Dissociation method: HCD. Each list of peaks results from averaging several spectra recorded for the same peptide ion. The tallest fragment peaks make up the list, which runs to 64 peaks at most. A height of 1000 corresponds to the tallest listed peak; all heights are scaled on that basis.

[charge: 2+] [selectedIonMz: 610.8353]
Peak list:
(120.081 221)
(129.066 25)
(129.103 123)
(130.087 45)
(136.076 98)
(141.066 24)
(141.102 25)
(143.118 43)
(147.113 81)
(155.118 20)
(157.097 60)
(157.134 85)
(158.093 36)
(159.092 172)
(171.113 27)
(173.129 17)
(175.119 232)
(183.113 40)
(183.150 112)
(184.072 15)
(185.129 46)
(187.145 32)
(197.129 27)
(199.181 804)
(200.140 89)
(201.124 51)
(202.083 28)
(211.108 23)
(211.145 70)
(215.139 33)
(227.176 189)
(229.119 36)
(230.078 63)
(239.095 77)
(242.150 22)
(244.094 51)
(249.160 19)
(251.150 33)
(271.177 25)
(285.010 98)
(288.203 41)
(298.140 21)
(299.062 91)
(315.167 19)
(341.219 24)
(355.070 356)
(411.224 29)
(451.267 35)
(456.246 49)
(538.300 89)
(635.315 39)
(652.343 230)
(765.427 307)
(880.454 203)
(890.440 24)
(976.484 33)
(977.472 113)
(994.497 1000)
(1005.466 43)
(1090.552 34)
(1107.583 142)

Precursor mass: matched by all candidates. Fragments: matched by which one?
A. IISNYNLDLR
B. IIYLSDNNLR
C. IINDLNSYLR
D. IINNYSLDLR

(C)

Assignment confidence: 0.99
Annotated peaks: {"y1+": 175.119, "y2+": 288.203, "y3+": 451.267, "y4+": 538.300, "y5+": 652.343, "y6+": 765.427, "y7+": 880.454, "y8+": 994.497, "y9+": 1107.583, "b2+": 227.176, "b3+": 341.219, "b4+": 456.246, "y1-NH3+": 158.093, "y2-NH3+": 271.177, "y5-NH3+": 635.315, "y8-H2O+": 976.484, "y8-NH3+": 977.472, "y9-NH3+": 1090.552, "a2+": 199.181, "internal NS-H2O": 184.072, "internal DL-CO": 201.124, "internal NS": 202.083, "internal DL": 229.119, "internal ND": 230.078, "internal LNS": 315.167, "immonium Y": 136.076}